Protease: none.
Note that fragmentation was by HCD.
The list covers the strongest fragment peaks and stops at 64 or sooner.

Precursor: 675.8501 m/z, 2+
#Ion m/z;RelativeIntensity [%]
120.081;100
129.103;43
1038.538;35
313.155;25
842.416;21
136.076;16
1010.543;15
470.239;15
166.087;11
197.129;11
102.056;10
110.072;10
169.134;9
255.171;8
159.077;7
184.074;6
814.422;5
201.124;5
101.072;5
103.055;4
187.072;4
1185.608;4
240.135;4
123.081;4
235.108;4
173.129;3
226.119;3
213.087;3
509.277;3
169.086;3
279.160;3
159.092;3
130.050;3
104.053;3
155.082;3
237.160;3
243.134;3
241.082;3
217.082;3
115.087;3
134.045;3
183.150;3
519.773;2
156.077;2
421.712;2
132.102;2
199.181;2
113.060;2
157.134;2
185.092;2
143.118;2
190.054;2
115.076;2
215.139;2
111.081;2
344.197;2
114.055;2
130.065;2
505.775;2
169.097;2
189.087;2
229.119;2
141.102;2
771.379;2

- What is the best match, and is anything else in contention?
  #1 SEGPRPFAPVFF - very strong

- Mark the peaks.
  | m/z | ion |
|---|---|
| 166.09 | y1 |
| 313.16 | y2 |
| 509.28 | y4 |
| 217.08 | b2 |
| 771.38 | b7 |
| 842.42 | b8 |
| 421.71 | b8++ |
| 470.24 | b9++ |
| 1038.54 | b10 |
| 519.77 | b10++ |
| 1185.61 | b11 |
| 189.09 | a2 |
| 814.42 | a8 |
| 1010.54 | a10 |
| 141.10 | int(AP-CO) |
| 155.08 | int(GP) |
| 159.08 | int(EG-CO) |
| 169.10 | int(AP) |
| 169.13 | int(PV-CO) |
| 187.07 | int(EG) |
| 197.13 | int(PV) |
| 344.20 | int(PVF) |
| 102.06 | imm. E |
| 120.08 | imm. F |

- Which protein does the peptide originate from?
  Microtubule-associated protein 2 (Map2, P20357), residues 333 to 344.

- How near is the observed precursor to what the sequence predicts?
  The error is +6.5 ppm relative to the theoretical m/z of 675.8457.

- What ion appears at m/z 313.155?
  m/z 313.155 is identified as y2, representing the last 2 residues (FF), charge 1+.